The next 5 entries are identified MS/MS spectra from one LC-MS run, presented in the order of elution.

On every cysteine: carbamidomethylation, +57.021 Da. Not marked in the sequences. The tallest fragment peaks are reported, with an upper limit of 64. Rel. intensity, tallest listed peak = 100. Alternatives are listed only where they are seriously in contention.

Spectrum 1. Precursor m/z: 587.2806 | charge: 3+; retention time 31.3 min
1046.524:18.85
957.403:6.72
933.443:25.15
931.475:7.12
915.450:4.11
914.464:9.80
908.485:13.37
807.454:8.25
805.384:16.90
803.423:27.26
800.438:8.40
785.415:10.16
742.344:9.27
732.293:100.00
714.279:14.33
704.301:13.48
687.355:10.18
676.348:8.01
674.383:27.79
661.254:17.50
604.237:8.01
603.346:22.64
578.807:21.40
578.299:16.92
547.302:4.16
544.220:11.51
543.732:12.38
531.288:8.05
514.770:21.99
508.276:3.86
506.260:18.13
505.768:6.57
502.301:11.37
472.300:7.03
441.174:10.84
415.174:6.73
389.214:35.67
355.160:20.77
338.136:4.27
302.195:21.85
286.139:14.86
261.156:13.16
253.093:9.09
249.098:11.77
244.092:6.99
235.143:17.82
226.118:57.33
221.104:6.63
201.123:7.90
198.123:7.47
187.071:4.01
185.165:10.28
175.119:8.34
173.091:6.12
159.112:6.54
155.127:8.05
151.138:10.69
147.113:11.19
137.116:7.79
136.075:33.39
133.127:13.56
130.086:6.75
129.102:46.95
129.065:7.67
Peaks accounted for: y1 (147.113); y2 (261.156); y4 (389.214); y5 (502.301); y6 (603.346); y7 (674.383); y8 (803.423); y9 (931.475); y10²⁺ (514.770); y12²⁺ (578.807); b4 (441.174); b5 (604.237); b6 (661.254); b7 (732.293); b8²⁺ (415.174); b9 (957.403); b10²⁺ (543.732); y1-H2O (129.102); y1-NH3 (130.086); y8-H2O (785.415); y9-NH3 (914.464); y10-H2O²⁺ (505.768); y10-NH3²⁺ (506.260); b7-H2O (714.279); a7 (704.301); internal GA (129.065); internal AT (173.091); internal PQ-CO (198.123); internal PQ (226.118); internal HD (253.093); internal PQE (355.160); imm. Y (136.075)
Match: TSHDYGAPQEATLGANK
Match probability: 99%
Could also be: n/a
Error: +1.5 ppm
Share of listed intensity explained: 65%
Protein's organism: Homo sapiens
Precursor neutral mass: 1758.820 Da

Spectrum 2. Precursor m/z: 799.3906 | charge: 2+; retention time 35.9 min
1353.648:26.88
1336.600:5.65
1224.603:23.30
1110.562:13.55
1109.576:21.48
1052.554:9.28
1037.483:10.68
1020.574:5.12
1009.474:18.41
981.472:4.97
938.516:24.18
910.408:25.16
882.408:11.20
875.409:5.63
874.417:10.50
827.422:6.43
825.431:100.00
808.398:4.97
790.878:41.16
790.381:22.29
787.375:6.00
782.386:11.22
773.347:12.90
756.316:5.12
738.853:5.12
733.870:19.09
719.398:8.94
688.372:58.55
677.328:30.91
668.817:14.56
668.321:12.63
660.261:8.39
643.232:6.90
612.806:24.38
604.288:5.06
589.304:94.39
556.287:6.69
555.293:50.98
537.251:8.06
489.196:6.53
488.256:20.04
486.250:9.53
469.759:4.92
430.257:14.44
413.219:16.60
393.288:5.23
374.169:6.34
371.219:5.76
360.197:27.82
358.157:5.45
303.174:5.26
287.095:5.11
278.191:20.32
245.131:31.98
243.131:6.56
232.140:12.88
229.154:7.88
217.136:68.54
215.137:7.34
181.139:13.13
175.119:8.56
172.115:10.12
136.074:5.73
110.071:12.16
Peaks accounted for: y1 (175.119); y2 (232.140); y3 (303.174); y4 (360.197); y5 (488.256); y6 (589.304); y7 (688.372); y8 (825.431); y8²⁺ (413.219); y9 (938.516); y9²⁺ (469.759); y10 (1052.554); y11 (1109.576); y11²⁺ (555.293); y12 (1224.603); y12²⁺ (612.806); y13 (1353.648); y13²⁺ (677.328); y14²⁺ (733.870); b2 (245.131); b3 (374.169); b4 (489.196); b6 (660.261); b7 (773.347); b8 (910.408); b9 (1009.474); y8-NH3 (808.398); y12-NH3²⁺ (604.288); y13-H2O²⁺ (668.321); y13-NH3²⁺ (668.817); b6-NH3 (643.232); b7-NH3 (756.316); a2 (217.136); a8 (882.408); precursor-H2O²⁺ (790.381); precursor-NH3²⁺ (790.878); internal LE-CO (215.137); internal LE (243.131); internal DGN (287.095); internal LED (358.157); imm. H (110.071)
Match: MLEDGNLHVTQGAGR
Match probability: 99%
Could also be: n/a
Error: -0.7 ppm
Share of listed intensity explained: 82%
Protein's organism: Homo sapiens
Precursor neutral mass: 1596.767 Da

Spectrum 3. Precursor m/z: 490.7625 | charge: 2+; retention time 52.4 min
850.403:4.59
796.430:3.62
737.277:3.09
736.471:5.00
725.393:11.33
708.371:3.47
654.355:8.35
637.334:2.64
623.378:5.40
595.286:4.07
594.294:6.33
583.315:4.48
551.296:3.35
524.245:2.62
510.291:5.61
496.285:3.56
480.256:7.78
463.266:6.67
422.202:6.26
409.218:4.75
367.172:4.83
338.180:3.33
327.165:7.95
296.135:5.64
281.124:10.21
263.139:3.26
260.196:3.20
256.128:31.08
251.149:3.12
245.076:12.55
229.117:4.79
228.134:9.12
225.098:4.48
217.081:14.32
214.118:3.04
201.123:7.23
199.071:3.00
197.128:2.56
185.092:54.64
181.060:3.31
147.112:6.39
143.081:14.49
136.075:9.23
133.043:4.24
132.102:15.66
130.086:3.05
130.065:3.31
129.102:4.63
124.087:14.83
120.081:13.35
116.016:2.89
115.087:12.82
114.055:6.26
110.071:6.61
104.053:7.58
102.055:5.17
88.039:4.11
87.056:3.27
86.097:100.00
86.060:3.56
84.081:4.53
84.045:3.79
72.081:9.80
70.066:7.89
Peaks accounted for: y1 (132.102); y4 (496.285); y5 (583.315); y6 (654.355); y7 (725.393); y8 (796.430); b1 (114.055); b2 (185.092); b3 (256.128); b4 (327.165); y2-NH3 (229.117); y6-NH3 (637.334); y7-NH3 (708.371); a1 (86.060); a3 (228.134); internal AA-CO (115.087); internal AA (143.081); internal AAA (214.118); internal SH (225.098); internal HL (251.149); internal ASH (296.135); internal SHL (338.180); internal AASH (367.172); internal ASHL (409.218); imm. L/I (86.097); imm. N (87.056); imm. H (110.071)
Match: [Acetyl]-AAAAASHLNL
Match probability: 99%
Could also be: n/a
Error: +1.8 ppm
Share of listed intensity explained: 60%
Protein's organism: Homo sapiens
Precursor neutral mass: 979.510 Da

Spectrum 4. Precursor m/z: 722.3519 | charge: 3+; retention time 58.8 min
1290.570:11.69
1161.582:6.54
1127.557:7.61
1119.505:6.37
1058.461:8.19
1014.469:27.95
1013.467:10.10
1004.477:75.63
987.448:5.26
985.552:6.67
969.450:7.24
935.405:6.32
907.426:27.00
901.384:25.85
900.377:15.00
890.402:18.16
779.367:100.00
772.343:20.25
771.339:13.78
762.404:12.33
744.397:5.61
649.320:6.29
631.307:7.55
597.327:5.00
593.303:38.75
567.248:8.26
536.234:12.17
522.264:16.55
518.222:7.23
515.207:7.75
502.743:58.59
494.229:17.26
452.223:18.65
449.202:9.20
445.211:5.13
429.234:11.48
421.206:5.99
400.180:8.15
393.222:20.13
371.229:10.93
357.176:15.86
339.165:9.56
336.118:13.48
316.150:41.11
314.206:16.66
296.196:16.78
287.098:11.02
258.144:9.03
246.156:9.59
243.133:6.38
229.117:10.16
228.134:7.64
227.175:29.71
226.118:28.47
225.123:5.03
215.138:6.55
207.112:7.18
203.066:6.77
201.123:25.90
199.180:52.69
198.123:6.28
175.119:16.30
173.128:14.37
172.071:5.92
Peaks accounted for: y1 (175.119); y2 (246.156); y3 (393.222); y4 (522.264); y5 (593.303); y7 (779.367); y8 (907.426); y9 (1004.477); y9²⁺ (502.743); y10 (1119.505); y12 (1290.570); b2 (227.175); b3 (314.206); b7 (762.404); b11 (1161.582); y8-NH3 (890.402); y8-H2O²⁺ (445.211); y9-NH3 (987.448); y9-NH3²⁺ (494.229); b3-H2O (296.196); b7-H2O (744.397); a2 (199.180); internal GN (172.071); internal IS-CO (173.128); internal PQ-CO (198.123); internal IS (201.123); internal PQ (226.118); internal DI (229.117); internal SLG (258.144); internal GND (287.098); internal GYD (336.118); internal ISLG (371.229); internal DIGN (400.180); internal SLGY (421.206); internal LGYD (449.202)
Match: LISLGYDIGNDPQGEAEFAR
Match probability: 99%
Could also be: n/a
Error: -4.5 ppm
Share of listed intensity explained: 68%
Protein's organism: Homo sapiens
Precursor neutral mass: 2164.034 Da

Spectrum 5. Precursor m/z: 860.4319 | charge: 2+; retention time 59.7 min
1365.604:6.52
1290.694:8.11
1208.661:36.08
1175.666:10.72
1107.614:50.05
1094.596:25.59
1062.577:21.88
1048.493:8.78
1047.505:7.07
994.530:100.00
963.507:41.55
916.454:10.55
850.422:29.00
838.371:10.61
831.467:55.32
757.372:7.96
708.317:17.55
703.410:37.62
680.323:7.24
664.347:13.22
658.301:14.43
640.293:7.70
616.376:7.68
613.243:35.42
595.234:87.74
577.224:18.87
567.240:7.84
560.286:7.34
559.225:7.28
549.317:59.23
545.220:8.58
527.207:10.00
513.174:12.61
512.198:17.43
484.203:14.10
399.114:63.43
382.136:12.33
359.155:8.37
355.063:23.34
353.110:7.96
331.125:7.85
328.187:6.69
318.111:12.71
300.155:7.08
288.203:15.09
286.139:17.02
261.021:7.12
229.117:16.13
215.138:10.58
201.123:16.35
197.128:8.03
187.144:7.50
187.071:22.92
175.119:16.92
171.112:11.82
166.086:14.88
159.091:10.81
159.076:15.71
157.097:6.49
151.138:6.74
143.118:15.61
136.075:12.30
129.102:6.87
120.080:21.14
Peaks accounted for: y1 (175.119); y2 (288.203); y5 (616.376); y6 (703.410); y7 (831.467); y8 (994.530); y9 (1107.614); y10 (1208.661); b4 (399.114); b5 (512.198); b6 (613.243); b6-H2O (595.234); b7-H2O (708.317); a5 (484.203); internal LT-CO (187.144); internal LT-H2O (197.128); internal DL-CO (201.123); internal LT (215.138); internal DL (229.117); internal GDL (286.139); imm. Y (136.075)
Match: [Gln->pyro-Glu]-QDGDLTLYQSNTILR
Match probability: 99%
Could also be: n/a
Error: +1.0 ppm
Share of listed intensity explained: 52%
Protein's organism: Homo sapiens
Precursor neutral mass: 1718.849 Da

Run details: Sample from Homo sapiens. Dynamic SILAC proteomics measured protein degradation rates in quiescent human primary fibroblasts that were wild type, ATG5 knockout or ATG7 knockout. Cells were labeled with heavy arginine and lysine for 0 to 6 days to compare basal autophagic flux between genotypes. Experimental condition: strain: HCA2-hTert; material: primary fibroblasts; genotype: ATG5 knockout; treatment: heavy SILAC labeling (13C6 Arg, 13C6 Lys); time: 4 days of labeling; medium: SILAC MEM with 15% dialyzed FBS; setting: confluent quiescent culture; fraction: 3. The peptide ions were fragmented by HCD.